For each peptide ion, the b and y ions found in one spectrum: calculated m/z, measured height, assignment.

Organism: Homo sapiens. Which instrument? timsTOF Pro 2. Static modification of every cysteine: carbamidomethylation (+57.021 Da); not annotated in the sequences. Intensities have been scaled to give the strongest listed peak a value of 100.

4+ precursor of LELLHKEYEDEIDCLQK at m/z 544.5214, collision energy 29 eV
#1 243.134	32 b2
#2 356.218	18 b3
#3 388.255	10 y3
#4 548.286	45 y4
#5 578.306	32 b9^2
#6 606.361	35 b5
#7 635.819	33 b10^2
#8 663.313	100 y5
#9 700.341	99 b11^2
#10 734.456	37 b6
#11 776.397	35 y6
#12 863.499	12 b7
#13 905.440	29 y7
#14 1026.562	27 b8
#15 1270.631	14 b10

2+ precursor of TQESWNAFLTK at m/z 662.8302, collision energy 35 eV
#1 230.114	80 b2
#2 248.160	80 y2
#3 359.156	71 b3
#4 361.245	82 y3
#5 508.313	98 y4
#6 579.350	58 y5
#7 693.393	60 y6
#8 879.472	55 y7
#9 964.416	100 b8
#10 966.504	59 y8
#11 1095.547	53 y9

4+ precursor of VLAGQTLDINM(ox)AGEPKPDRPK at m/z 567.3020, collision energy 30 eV
#1 400.267	46 y3
#2 419.251	51 y7^2
#3 469.277	34 b5
#4 483.772	42 y8^2
#5 512.283	36 y9^2
#6 515.294	21 y4
#7 547.801	46 y10^2
#8 570.325	28 b6
#9 612.346	100 y5
#10 621.319	48 y11^2
#11 678.340	40 y12^2
#12 683.409	41 b7
#13 734.882	37 y13^2
#14 740.441	26 y6
#15 792.396	41 y14^2
#16 798.436	70 b8
#17 837.494	25 y7
#18 848.938	30 y15^2
#19 876.453	34 b17^2
#20 899.462	36 y16^2
#21 992.002	21 y18^2
#22 1023.558	17 y9
#23 1025.563	24 b10
#24 1094.595	29 y10

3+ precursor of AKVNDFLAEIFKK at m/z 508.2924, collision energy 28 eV
#1 275.208	71 y2
#2 368.224	45 y6^2
#3 413.251	32 b4
#4 422.276	41 y3
#5 430.237	31 b8^2
#6 498.300	44 y8^2
#7 528.278	21 b5
#8 535.360	53 y4
#9 555.813	100 y9^2
#10 662.369	83 y11^2
#11 664.403	80 y5
#12 675.346	50 b6
#13 735.440	50 y6
#14 788.430	54 b7
#15 848.524	27 y7
#16 859.467	52 b8
#17 988.510	37 b9
#18 1224.662	26 y10
#19 1248.662	34 b11

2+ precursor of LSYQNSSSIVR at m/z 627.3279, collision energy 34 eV
#1 274.187	57 y2
#2 364.187	71 b3
#3 474.303	100 y4
#4 492.245	54 b4
#5 561.336	30 y5
#6 606.288	87 b5
#7 648.367	79 y6
#8 762.410	85 y7
#9 890.469	97 y8
#10 1053.532	21 y9
#11 1140.564	31 y10

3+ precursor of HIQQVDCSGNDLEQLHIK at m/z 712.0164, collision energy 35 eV
#1 251.150	43 b2
#2 361.185	44 b6^2
#3 379.209	37 b3
#4 384.224	39 y6^2
#5 397.256	36 y3
#6 440.766	33 y7^2
#7 441.200	39 b7^2
#8 507.267	29 b4
#9 510.340	34 y4
#10 513.227	6 b9^2
#11 583.812	100 y10^2
#12 606.336	33 b5
#13 638.398	25 y5
#14 707.343	49 y12^2
#15 721.363	28 b6
#16 748.825	45 b13^2
#17 764.857	16 y13^2
#18 767.441	52 y6
#19 880.525	25 y7
#20 881.393	42 b7
#21 942.449	40 y16^2
#22 968.425	31 b8
#23 994.468	18 b17^2
#24 995.552	39 y8
#25 1025.447	23 b9
#26 1166.616	12 y10
#27 1253.648	24 y11
#28 1254.517	6 b11
#29 1367.601	22 b12
#30 1496.643	11 b13

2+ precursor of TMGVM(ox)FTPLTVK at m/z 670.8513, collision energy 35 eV
#1 347.229	51 y3
#2 389.185	100 b4
#3 460.313	41 y4
#4 536.221	28 b5
#5 557.366	76 y5
#6 658.413	54 y6
#7 683.289	85 b6
#8 784.337	42 b7
#9 805.482	59 y7
#10 881.390	62 b8
#11 952.517	73 y8
#12 1051.586	78 y9
#13 1108.607	62 y10
#14 1194.590	27 b11
#15 1239.648	37 y11

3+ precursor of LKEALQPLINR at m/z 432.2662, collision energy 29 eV
#1 289.162	63 y2
#2 371.229	40 b3
#3 402.246	58 y3
#4 442.266	58 b4
#5 515.330	30 y4
#6 555.350	41 b5
#7 612.383	100 y5
#8 683.409	36 b6
#9 740.441	43 y6

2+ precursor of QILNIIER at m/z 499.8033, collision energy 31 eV
#1 304.162	13 y2
#2 355.234	9 b3
#3 417.246	32 y3
#4 530.330	39 y4
#5 644.373	41 y5
#6 757.457	100 y6
#7 870.541	12 y7